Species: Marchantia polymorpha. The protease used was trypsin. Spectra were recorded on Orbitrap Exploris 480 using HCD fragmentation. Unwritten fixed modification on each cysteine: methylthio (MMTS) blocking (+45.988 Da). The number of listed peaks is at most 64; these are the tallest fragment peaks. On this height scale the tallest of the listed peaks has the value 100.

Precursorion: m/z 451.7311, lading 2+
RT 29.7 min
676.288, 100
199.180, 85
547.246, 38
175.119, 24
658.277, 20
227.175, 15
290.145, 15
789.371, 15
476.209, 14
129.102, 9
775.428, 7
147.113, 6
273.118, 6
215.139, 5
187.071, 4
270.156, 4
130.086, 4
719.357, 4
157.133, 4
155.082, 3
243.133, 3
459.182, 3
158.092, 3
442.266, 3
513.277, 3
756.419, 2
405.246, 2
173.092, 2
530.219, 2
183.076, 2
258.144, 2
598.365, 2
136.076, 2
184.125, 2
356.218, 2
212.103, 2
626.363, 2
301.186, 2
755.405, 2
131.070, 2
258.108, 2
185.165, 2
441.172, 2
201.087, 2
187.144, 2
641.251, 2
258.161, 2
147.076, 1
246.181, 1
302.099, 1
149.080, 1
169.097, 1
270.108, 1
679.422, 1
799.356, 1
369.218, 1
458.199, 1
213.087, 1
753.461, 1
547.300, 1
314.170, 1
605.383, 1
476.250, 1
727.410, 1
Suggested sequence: LIEAGEDR
Confidence in the match: very high, 99%
Modifications: none | Chemical formula: C37H63N11O15 | Calculated mass: 901.4505 Da | Precursor mass error: -3.2 ppm | Share of listed intensity explained: 79% | Residues the ladder does not order: G5-E6
Fragment assignments: 175.12 is y1, 290.15 is y2, 476.21 is y4, 547.25 is y5, 676.29 is y6, 789.37 is y7, 227.18 is b2, 356.22 is b3, 158.09 is y1-NH3, 273.12 is y2-NH3, 458.20 is y4-H2O, 459.18 is y4-NH3, 530.22 is y5-NH3, 658.28 is y6-H2O, 199.18 is a2, 173.09 is int EA-CO, 183.08 is int EA-H2O, 187.07 is int GE, 201.09 is int EA, 215.14 is int IE-CO, 243.13 is int IE, 258.11 is int EAG, 302.10 is int GED, 314.17 is int IEA